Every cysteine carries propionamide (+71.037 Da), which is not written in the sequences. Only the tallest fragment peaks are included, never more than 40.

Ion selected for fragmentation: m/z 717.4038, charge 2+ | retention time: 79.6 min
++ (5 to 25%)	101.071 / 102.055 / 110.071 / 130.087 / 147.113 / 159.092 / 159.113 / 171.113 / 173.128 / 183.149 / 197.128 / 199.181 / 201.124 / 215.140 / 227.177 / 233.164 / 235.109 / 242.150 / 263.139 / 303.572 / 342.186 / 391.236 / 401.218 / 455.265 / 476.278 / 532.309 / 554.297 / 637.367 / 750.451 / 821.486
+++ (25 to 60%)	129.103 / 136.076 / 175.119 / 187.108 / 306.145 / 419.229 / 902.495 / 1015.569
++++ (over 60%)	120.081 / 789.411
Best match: TGFLILPTDLTSR (secure)
Modifications: none
Precursor error: +0.3 ppm
Share of listed intensity explained: 53%
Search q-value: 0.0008
Protein: Nesprin-3 (SYNE3, A0AAA9SDZ4)
Protein positions: 887-899
Fragment assignments: 175.119 -> y1, 476.278 -> y4, 789.411 -> y7, 902.495 -> y8, 1015.569 -> y9, 306.145 -> b3, 419.229 -> b4, 532.309 -> b5, 401.218 -> b4-H2O, 391.236 -> a4, 197.128 -> int LT-H2O, 199.181 -> int LI-CO, 215.140 -> int LT, 227.177 -> int LI, 120.081 -> Imm-F

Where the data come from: The biological material was derived from Bos taurus. Sample details: strain: German Holstein; material: kidney cortex and medulla; medium: total mixed ration, 15% crude protein. The peptides come from proteins digested with trypsin. Instrument of acquisition: Q Exactive HF.